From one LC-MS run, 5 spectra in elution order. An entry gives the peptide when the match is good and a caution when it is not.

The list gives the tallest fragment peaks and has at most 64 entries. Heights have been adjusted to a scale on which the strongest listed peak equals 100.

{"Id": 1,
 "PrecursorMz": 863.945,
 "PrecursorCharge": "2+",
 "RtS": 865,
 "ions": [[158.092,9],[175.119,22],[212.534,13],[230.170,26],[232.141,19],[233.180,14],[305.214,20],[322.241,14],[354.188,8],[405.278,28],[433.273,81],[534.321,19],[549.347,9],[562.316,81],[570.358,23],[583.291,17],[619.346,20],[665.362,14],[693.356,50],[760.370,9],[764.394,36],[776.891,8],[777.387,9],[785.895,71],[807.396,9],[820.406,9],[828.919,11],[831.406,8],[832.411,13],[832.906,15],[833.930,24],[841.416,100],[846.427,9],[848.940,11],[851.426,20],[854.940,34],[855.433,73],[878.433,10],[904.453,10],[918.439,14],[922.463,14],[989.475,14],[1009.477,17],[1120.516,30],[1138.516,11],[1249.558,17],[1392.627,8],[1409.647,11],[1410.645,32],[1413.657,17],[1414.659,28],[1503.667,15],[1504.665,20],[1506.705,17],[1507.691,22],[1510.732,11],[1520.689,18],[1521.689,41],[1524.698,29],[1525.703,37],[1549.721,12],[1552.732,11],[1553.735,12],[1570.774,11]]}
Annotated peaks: 175.119: y1, 232.141: y2, 583.291: y11++, 433.273: b1, 562.316: b2, 693.356: b3, 764.394: b4, 851.426: b5, 922.463: b6, 776.891: b12++, 158.092: y1-NH3, 904.453: b6-H2O, 405.278: a1, 534.321: a2, 665.362: a3, 854.940: prec-H2O++, 855.433: prec-NH3++, 305.214: whole tag, 777.387: b12++ iso1
Sequences that fit: {"[TMTpro]-QEMASASSSQR[Dimethyl]GR": "80%", "something unlisted": "20%"}

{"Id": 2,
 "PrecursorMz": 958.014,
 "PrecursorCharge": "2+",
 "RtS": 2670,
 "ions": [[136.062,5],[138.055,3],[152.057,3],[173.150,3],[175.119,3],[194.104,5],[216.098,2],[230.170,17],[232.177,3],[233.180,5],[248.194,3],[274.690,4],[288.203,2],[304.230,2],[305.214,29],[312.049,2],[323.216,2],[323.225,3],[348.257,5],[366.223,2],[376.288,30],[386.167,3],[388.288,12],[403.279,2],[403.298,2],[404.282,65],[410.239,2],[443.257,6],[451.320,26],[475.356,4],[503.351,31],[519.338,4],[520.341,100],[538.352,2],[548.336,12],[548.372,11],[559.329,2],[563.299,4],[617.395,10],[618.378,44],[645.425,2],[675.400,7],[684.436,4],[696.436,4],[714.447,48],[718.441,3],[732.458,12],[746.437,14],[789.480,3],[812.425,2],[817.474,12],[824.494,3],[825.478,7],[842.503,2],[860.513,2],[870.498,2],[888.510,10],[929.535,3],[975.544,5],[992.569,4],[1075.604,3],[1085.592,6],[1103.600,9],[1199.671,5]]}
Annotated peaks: 451.320: y1, 538.352: y2, 732.458: y4, 860.513: y5, 404.282: b1, 503.351: b2, 618.378: b3, 675.400: b4, 746.437: b5, 817.474: b6, 888.510: b7, 520.341: y2-H2O, 617.395: y3-H2O, 714.447: y4-H2O, 842.503: y5-H2O, 929.535: y6-H3PO4, 1199.671: y10-H3PO4, 870.498: b7-H2O, 1085.592: b9-H3PO4, 376.288: a1, 475.356: a2, 718.441: a5, 789.480: a6, 305.214: whole tag
Sequences that fit: {"[TMTpro]-VVN[Deamidated]GAAAS[Phospho]QPPSK[TMTpro]": "60%", "something unlisted": "40%"}

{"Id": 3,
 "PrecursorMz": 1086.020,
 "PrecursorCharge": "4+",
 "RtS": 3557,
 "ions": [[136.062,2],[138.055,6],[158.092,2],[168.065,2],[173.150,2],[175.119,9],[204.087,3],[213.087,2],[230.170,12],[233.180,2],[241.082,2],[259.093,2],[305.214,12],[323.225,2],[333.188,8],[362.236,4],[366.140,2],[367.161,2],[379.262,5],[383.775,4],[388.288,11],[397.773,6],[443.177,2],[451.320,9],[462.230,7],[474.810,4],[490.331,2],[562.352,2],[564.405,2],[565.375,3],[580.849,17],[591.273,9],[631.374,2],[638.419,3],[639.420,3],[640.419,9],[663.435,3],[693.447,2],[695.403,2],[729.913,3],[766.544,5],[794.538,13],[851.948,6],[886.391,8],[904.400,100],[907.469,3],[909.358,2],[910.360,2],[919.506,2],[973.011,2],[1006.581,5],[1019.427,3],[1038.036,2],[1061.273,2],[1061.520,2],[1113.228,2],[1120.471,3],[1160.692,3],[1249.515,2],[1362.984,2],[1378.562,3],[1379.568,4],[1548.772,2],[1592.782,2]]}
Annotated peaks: 175.119: y1, 333.188: y3, 462.230: y4, 591.273: y5, 904.400: y8, 1019.427: y9, 1120.471: y10, 1249.515: y11, 1378.562: y12, 362.236: b1, 794.538: b2, 397.773: b2++, 474.810: b4++, 1160.692: b6, 580.849: b6++, 631.374: b7++, 695.403: b8++, 158.092: y1-NH3, 886.391: y8-H2O, 729.913: b9-H3PO4++, 851.948: b11-H3PO4++, 973.011: b13-H3PO4++, 766.544: a2, 213.087: int. PD, 241.082: int. EE-H2O, 259.093: int. EE, 367.161: int. PGPD, 443.177: int. ETDP, 562.352: int. K[TMTpro]E, 305.214: whole tag, 1379.568: y12 iso1
Sequences that fit: {"[TMTpro]-GK[TMTpro]PGPDTQS[Phospho]EDIEEEEVK[TMTpro]EETDPSEEESAR with an M+2 precursor": "98%"}

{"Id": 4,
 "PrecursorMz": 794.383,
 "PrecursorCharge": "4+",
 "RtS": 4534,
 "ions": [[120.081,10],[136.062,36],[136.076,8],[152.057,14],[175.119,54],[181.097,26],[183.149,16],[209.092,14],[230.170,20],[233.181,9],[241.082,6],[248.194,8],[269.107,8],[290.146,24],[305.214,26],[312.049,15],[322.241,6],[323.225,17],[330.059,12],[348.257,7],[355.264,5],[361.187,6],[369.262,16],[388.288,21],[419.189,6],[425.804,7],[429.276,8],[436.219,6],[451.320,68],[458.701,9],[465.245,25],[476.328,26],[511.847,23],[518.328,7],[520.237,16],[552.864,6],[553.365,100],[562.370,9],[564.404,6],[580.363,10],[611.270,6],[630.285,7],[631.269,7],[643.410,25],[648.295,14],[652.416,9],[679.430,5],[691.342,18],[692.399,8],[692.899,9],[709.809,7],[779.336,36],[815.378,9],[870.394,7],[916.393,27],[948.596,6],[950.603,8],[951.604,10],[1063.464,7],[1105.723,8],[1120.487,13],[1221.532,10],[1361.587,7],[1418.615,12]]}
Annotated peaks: 175.119: y1, 290.146: y2, 419.189: y3, 520.237: y4, 648.295: y5, 779.336: y6, 916.393: y7, 458.701: y7++, 1063.464: y8, 1120.487: y9, 1221.532: y10, 611.270: y10++, 369.262: b1++, 425.804: b2++, 476.328: b3++, 511.847: b4++, 630.285: y5-H2O, 631.269: y5-NH3, 1361.587: y12-CH4SO, 1418.615: y13-CH4SO, 1105.723: b5-H3PO4, 553.365: b5-H3PO4++, 692.399: b7-H3PO4++, 269.107: int. HM, 120.081: imm. F, 305.214: whole tag, 692.899: b7-H3PO4++ iso1
Sequences that fit: {"[TMTpro]-K[TMTpro]LTAT[Phospho]PT[Phospho]PLGGM[Oxidation]TGFHMQTEDR with an M+1 precursor": "85%", "[TMTpro]-K[TMTpro]LTAT[Phospho]PT[Phospho]P[Oxidation]LGGMTGFHMQTEDR with an M+1 precursor": "15%"}
The peaks do not settle the modification site.

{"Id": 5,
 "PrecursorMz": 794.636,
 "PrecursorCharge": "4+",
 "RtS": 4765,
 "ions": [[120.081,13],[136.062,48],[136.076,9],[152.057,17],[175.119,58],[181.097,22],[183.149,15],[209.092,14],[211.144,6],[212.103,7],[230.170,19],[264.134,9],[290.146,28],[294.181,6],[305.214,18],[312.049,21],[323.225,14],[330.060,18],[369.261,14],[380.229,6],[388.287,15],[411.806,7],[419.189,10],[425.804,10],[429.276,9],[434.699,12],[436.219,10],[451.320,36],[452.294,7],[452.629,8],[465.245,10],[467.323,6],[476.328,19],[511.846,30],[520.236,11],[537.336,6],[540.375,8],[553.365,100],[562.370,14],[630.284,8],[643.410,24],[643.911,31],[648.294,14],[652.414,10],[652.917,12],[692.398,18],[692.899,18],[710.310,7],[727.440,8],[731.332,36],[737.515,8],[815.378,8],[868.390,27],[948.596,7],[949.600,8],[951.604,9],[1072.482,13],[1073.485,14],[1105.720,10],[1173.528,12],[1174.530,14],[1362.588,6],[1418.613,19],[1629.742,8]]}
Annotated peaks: 175.119: y1, 290.146: y2, 419.189: y3, 520.236: y4, 648.294: y5, 737.515: b1, 369.261: b1++, 425.804: b2++, 476.328: b3++, 511.846: b4++, 630.284: y5-H2O, 731.332: y6-CH4SO, 868.390: y7-CH4SO, 1072.482: y9-CH4SO, 1173.528: y10-CH4SO, 1418.613: y13-CH4SO, 467.323: b3-H2O++, 1105.720: b5-H3PO4, 553.365: b5-H3PO4++, 692.398: b7-H3PO4++, 120.081: imm. F, 305.214: whole tag, 692.899: b7-H3PO4++ iso1, 1073.485: y9-CH4SO iso1, 1174.530: y10-CH4SO iso1
Sequences that fit: {"[TMTpro]-K[TMTpro]LTAT[Phospho]PT[Phospho]PLGGMTGFHM[Oxidation]QTEDR with an M+2 precursor": "75%", "[TMTpro]-K[TMTpro]LTAT[Phospho]PTPLGGMT[Phospho]GFHM[Oxidation]QTEDR with an M+2 precursor": "10%"}
The peaks do not settle the modification site.

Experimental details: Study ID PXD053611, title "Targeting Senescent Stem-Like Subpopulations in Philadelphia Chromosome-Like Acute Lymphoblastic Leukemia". The sample originates from Mus musculus. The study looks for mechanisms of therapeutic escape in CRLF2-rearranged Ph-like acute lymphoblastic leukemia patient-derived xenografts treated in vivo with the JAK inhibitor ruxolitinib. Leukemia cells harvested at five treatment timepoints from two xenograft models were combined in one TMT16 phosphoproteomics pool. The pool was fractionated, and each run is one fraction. Cells were lysed, digested, desalted and labelled with TMT16, then pooled. The pool was separated by high-pH HPLC into 40 fractions concatenated to 20. Phosphopeptides were enriched with TiO2 and analysed on a Q Exactive HF. Experimental condition: run type: fraction series; material: leukemia cells from xenograft; health: CRLF2-rearranged Ph-like B-cell acute lymphoblastic leukemia; treatment: ruxolitinib in vivo; extract: TiO2 phosphopeptide enrichment; mixed channels: ruxolitinib 0, 3, 7, 28, 56 days in two xenograft models; fraction: 2. Peptides were generated by digestion with trypsin. Instrument: Q Exactive HF; fragmentation: HCD.